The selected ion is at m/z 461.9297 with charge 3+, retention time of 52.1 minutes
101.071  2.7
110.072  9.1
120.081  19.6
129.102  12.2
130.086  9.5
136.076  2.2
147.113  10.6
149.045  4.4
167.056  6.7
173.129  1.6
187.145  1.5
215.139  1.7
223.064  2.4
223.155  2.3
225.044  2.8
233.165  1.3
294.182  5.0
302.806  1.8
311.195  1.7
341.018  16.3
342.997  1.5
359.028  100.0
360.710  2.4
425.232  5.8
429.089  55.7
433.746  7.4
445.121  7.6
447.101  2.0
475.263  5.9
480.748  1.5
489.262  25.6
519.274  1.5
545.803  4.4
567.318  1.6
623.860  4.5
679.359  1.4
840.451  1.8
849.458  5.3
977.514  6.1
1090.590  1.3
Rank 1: HIRELAEQLFK, probability 0.95
Mods: none | Chemical formula: C63H102N18O17 | Theoretical neutral mass: 1382.7670 Da | Precursor mass error: +0.2 ppm | Explained intensity: 36% | Bond coverage: 7 of 10 | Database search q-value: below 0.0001 | Protein: Myotubularin-related protein 13 (Sbf2, E9PXF8) | Residues: 454-464 | Species: Mus musculus | Measured neutral mass: 1382.767 Da | Order taken from the database: R3-A6
What each peak is: 489.262 b8^2, 120.081 immonium F, 129.102 y1-18, 147.113 y1, 130.086 y1-17, 110.072 immonium H, 977.514 b8, 425.232 b7^2, 849.458 b7, 294.182 y2, 623.860 y10^2, 545.803 b9^2, 101.071 immonium Q, 360.710 b6^2, 223.155 a2, 567.318 y9^2, 480.748 b8-17^2, 1090.590 b9

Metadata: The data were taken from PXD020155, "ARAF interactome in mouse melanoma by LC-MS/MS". Sample organism: Mus musculus. Experimental condition: strain: NRAS-mutated mouse melanoma cells; material: cultured melanoma cells; medium: HAM F-12 with 10% fetal bovine serum; extract: anti-ARAF immunoprecipitation, on-bead tryptic digest. Protein cleavage by trypsin. MS2 spectra: HCD, acquired on Q Exactive HF-X.